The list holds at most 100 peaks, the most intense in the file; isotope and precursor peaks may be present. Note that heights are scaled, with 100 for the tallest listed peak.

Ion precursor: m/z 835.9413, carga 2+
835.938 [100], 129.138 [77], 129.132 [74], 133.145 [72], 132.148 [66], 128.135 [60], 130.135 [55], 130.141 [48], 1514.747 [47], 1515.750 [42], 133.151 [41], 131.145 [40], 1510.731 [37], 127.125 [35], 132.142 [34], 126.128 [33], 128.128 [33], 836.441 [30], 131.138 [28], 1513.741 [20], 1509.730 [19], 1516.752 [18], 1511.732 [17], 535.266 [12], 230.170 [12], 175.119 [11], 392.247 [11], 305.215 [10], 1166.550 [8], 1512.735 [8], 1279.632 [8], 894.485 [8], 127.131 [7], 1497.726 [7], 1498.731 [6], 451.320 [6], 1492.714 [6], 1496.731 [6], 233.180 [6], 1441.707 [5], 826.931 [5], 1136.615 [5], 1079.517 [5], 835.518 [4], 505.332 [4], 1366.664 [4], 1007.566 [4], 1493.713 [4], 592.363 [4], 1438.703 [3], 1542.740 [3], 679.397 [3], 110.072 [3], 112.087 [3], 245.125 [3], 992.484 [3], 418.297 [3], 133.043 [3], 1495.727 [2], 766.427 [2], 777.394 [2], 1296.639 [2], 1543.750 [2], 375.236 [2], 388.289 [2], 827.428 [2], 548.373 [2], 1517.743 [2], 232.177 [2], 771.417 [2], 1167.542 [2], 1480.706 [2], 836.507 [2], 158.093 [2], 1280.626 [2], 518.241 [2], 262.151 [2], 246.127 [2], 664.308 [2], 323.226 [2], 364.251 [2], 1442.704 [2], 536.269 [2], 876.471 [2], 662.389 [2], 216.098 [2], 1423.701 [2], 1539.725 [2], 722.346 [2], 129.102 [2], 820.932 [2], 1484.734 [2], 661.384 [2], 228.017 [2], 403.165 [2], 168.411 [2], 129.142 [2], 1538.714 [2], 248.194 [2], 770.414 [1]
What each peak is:
| m/z | ion |
|---|---|
| 175.119 | y(1) +R |
| 262.151 | y(2) +S |
| 375.236 | y(3) +L |
| 535.266 | y(4) +C[Carbamidomethyl] |
| 664.308 | y(5) +E |
| 777.394 | y(6) +L |
| 992.484 | y(8) +SQ |
| 1079.517 | y(9) +S |
| 1166.550 | y(10) +S |
| 1279.632 | y(11) +L |
| 392.247 | b(1) +[TMTpro]-S |
| 505.332 | b(2) +L |
| 592.363 | b(3) +S |
| 679.397 | b(4) +S |
| 766.427 | b(5) +S |
| 894.485 | b(6) +Q |
| 1007.566 | b(7) +L |
| 1136.615 | b(8) +E |
| 1296.639 | b(9) +C[Carbamidomethyl] |
| 158.093 | y(1)-17 |
| 245.125 | y(2)-17 |
| 518.241 | y(4)-17 |
| 661.384 | b(4)-18 |
| 876.471 | b(6)-18 |
| 364.251 | a(1) |
| 826.931 | precursor-18^2 |
| 835.938 | precursor^2 |
| 403.165 | int LEC[Carbamidomethyl] |
| 112.087 | imm(R-17) |
| 133.043 | imm(C(cam)) |
| 305.215 | tag ion |
| 126.128 | tag reporter |
| 127.125 | tag reporter |
| 127.131 | tag reporter |
| 128.128 | tag reporter |
| 128.135 | tag reporter |
| 129.132 | tag reporter |
| 129.138 | tag reporter |
| 129.142 | tag reporter |
| 130.135 | tag reporter |
| 130.141 | tag reporter |
| 131.138 | tag reporter |
| 131.145 | tag reporter |
| 132.142 | tag reporter |
| 132.148 | tag reporter |
| 133.145 | tag reporter |
| 133.151 | tag reporter |
| 536.269 | y(4)+i |
| 827.428 | precursor-18^2+i |
| 836.441 | precursor^2+i |
| 1280.626 | y(11)+i |
Sequence: [TMTpro]-SLSSSQLEC[Carbamidomethyl]LSR, probability 99%
Mods: a TMTpro tag on the N-terminus and carbamidomethylation on C9
Elemental formula: C62[13C]7H120N18[15N]2O25S
Calculated monoisotopic mass: 1669.8630 Da
Precursor error: +3.0 ppm
Share of listed intensity explained: 74%
Backbone bonds with an ion: 11 of 11
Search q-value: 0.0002
Protein's organism: Homo sapiens
Observed mass: 1669.868 Da
Stretches of unproven order: none

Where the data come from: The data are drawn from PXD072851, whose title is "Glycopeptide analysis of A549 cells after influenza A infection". Cells lysed in strong lysis buffer, trypsin digestion, TMT labelling, glycopeptide enrichment with phenylboronic acid beads (glyco proteome), off-line pre-fractionation, nano-LC-MS/MS on Orbitrap (Q Exactive Plus / Exploris 480). Sample details: organism: Homo sapiens; influenza A virus; strain: A549; material: cells; fraction: F14. enzyme=trypsin. The experiment used HCD for fragmentation.